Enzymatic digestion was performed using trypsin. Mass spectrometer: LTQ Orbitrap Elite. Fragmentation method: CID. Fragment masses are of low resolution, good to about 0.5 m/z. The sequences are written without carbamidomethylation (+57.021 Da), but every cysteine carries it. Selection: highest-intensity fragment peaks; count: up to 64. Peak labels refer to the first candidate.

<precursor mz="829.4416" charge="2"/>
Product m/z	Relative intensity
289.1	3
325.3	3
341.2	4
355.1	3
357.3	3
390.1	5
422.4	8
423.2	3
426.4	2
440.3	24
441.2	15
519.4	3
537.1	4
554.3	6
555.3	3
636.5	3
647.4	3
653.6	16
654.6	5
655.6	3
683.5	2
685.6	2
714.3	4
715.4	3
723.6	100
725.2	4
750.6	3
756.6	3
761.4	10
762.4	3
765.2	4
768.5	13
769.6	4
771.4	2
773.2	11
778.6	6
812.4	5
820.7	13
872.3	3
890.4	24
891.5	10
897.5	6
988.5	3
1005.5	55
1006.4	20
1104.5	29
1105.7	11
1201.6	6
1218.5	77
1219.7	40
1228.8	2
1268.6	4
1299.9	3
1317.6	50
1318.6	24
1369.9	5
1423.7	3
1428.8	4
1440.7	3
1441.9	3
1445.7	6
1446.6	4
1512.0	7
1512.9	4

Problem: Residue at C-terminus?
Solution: K (lysine).

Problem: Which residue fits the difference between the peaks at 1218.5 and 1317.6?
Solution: Subtraction gives 99.1, which matches the residue mass of valine (V) (99.1).

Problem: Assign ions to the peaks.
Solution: 289.1 [y3], 341.2 [b3], 390.1 [y4], 422.4 [b4-H2O], 440.3 [b4], 519.4 [y5], 554.3 [b5], 555.3 [b5+i], 636.5 [b6-NH3], 647.4 [y6], 653.6 [b6], 654.6 [b6+i], 723.6 [y13²⁺], 761.4 [y7], 762.4 [y7+i], 768.5 [b7], 769.6 [b7+i], 773.2 [y14²⁺], 820.7 [prec-H2O²⁺], 872.3 [y8-H2O], 890.4 [y8], 891.5 [y8+i], 897.5 [b8], 988.5 [y9-NH3], 1005.5 [y9], 1006.4 [y9+i], 1104.5 [y10], 1105.7 [y10+i], 1218.5 [y11], 1219.7 [y11+i], 1268.6 [b11], 1317.6 [y12], 1318.6 [y12+i], 1423.7 [b13-NH3], 1440.7 [b13], 1441.9 [b13+i], 1445.7 [y13], 1446.6 [y13+i]

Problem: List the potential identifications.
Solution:
#1 IVKVNVDENQETAAK [confident]

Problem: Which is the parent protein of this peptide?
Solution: Thioredoxin (HNR31_000484, A0A7V9Z462), residues 52 to 66.

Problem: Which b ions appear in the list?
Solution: b3, b4, b5, b6, b7, b8, b11 and b13.